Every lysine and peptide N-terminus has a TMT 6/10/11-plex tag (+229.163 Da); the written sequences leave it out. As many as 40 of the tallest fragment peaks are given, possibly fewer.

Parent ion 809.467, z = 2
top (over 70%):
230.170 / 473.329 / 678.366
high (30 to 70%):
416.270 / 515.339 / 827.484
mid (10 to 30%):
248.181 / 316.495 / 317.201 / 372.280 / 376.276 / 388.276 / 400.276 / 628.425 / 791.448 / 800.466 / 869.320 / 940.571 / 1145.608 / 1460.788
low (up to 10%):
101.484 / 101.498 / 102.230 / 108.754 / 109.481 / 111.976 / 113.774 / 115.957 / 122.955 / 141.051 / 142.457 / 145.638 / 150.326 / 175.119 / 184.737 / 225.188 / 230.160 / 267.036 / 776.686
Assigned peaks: 376.276 [y1 +K], 473.329 [y2 +P], 827.484 [y5 +PQE], 940.571 [y6 +L], 400.276 [b2 +GL], 678.366 [b4 +YD], 791.448 [b5 +L], 1145.608 [b8 +PQE], 372.280 [a2], 800.466 [parent-H2O 2+], 230.170 [whole tag]
Peptide: GLYDLPQEPK (prob. 98%)
PTMs: only the fixed ones
Matched intensity: 56%
Backbone bonds with an ion: 5 of 9
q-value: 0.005
Observed mass: 1616.919 Da
Stretches of unproven order: G1-L2, Y3-D4, P6-E8

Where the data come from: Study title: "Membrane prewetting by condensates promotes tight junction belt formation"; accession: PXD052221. Material from Canis lupus familiaris was analysed. Time-resolved APEX2 proximity proteomics of ZO-1 in MDCK-II cells after a calcium switch, to follow how tight junction composition changes during belt assembly. Samples are compared with the calcium-depleted state (time zero) using TMT10plex labelling. Conditions of this sample: strain: MDCK-II. Digest: trypsin. The instrument was Orbitrap Fusion Lumos.